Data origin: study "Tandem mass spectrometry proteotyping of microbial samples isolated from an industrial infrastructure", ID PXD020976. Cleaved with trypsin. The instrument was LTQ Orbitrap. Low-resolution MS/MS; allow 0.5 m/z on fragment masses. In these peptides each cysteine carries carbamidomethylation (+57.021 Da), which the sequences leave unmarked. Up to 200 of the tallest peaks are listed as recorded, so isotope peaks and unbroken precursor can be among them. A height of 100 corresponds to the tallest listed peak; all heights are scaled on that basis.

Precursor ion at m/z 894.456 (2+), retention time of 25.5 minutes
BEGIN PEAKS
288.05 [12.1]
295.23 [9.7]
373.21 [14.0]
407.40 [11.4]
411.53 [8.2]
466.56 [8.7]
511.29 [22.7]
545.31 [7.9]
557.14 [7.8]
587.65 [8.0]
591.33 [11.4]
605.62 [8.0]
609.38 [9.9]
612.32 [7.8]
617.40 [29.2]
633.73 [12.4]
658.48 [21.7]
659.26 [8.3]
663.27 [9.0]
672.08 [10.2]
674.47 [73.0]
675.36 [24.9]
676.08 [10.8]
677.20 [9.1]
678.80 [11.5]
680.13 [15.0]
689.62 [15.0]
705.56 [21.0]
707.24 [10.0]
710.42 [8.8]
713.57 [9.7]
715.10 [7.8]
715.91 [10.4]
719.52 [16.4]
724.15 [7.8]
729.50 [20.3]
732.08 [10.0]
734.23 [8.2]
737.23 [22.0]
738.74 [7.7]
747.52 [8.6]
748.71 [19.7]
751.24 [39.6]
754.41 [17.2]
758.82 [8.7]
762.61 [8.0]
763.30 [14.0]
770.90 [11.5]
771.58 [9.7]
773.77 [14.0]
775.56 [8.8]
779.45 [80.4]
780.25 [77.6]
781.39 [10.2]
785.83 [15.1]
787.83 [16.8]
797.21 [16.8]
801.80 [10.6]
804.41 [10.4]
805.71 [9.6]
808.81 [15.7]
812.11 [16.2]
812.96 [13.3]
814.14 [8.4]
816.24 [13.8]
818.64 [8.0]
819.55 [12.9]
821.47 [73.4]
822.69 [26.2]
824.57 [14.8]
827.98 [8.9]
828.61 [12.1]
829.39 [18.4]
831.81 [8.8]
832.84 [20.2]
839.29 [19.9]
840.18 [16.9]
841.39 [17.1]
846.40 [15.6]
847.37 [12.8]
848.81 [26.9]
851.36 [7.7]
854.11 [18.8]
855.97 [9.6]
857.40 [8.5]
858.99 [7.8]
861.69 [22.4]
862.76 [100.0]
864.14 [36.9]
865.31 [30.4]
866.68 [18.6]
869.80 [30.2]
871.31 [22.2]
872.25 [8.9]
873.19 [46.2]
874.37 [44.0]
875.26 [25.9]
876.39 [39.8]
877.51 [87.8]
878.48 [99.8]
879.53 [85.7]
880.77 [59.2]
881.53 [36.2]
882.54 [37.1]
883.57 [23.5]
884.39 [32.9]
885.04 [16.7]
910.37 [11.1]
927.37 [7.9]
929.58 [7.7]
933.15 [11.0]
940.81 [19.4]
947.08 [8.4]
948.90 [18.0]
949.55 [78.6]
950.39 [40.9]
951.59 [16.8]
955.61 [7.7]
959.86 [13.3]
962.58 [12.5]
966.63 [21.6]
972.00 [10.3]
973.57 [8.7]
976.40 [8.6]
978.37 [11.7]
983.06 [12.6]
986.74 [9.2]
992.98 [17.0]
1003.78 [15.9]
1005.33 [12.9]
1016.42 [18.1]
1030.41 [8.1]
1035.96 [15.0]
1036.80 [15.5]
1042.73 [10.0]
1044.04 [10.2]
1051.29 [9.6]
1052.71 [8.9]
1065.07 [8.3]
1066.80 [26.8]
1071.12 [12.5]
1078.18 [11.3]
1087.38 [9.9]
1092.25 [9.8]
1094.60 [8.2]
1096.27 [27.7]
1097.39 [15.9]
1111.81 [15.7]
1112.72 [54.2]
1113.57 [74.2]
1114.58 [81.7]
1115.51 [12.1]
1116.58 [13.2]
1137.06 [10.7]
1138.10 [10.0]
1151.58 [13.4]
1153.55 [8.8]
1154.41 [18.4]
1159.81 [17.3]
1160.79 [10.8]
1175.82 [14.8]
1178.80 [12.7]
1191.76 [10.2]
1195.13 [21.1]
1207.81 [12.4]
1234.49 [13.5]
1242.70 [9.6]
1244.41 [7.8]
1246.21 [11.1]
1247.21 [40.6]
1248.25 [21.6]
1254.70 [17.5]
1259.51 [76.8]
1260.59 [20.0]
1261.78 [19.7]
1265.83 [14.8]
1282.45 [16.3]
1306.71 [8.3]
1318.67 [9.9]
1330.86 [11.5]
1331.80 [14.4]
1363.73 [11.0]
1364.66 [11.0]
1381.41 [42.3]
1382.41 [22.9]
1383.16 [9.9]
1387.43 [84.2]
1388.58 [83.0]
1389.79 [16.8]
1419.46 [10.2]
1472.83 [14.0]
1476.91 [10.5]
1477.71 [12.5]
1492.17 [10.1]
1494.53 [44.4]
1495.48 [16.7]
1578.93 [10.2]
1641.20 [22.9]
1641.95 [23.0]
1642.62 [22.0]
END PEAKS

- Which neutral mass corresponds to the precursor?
  The calculation (m/z − 1.00728) × 2 returns 1786.897 Da.

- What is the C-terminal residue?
  K = lysine.

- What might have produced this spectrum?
  TEGLGAM(+15.99)YAGFGPILFK
Estimated confidence: confident

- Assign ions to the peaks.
  b3 288.05
a4 373.21
y3 407.40
b6-H2O 511.29
y10 2+ 557.14
y5 617.40
y6 674.47
y6 13C 675.36
y14 2+ 751.24
y15 2+ 779.45
y7 821.47
b8 839.29
y8 878.48
b9 910.37
y9 949.55
y9 13C 950.39
y10 1112.72
b11 1114.58
b11 13C 1115.51
y11 1259.51
y11 13C 1260.59
y12 1330.86
y13 1387.43
y13 13C 1388.58
b15 1494.53
b15 13C 1495.48

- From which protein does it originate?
  Mitochondrial phosphate carrier protein (LEL_05755, A0A168G5X5, Akanthomyces lecanii), residues 180 to 196.

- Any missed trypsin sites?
  It has none.

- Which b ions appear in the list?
  b3, b8, b9, b11 and b15.